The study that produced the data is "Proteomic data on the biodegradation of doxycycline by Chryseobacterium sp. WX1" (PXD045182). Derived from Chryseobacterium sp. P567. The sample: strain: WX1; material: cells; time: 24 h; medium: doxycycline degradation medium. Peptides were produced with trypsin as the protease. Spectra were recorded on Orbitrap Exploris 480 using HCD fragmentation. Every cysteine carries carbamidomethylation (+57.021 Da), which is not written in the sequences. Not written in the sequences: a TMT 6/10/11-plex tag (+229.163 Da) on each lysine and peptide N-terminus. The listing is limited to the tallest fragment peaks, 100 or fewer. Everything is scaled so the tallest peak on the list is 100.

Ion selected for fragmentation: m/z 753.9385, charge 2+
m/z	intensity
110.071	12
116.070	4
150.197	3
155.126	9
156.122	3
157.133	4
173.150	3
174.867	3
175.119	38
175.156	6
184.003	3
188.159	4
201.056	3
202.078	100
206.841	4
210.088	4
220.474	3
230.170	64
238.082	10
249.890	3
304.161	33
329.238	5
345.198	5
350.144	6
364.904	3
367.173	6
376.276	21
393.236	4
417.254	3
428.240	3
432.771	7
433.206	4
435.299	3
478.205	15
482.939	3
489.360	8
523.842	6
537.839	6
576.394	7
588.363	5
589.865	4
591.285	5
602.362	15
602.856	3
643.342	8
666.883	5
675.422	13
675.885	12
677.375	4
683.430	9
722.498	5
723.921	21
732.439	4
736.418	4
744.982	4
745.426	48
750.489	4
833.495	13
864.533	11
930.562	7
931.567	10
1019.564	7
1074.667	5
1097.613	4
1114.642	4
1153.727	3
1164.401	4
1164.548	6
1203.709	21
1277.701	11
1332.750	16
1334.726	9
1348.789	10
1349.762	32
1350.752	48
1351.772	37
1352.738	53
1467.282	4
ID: YKNPLEER (prob. 98%)
Mods: only the fixed ones | Theoretical neutral mass: 1505.8608 Da | Bond coverage: 6 of 7 | Measured neutral mass: 1505.862 Da | Termini: one end was not made by the enzyme
Peak identities: 175.12: y1; 230.17: tag ion; 304.16: y2; 393.24: b1; 433.21: y3; 537.84: b5^2+; 602.36: b6^2+; 643.34: y5; 666.88: b7^2+; 722.50: a2; 745.43: precursor-NH3^2+; 750.49: b2; 864.53: b3; 1074.67: b5; 1097.61: y7-NH3; 1114.64: y7; 1203.71: b6; 1332.75: b7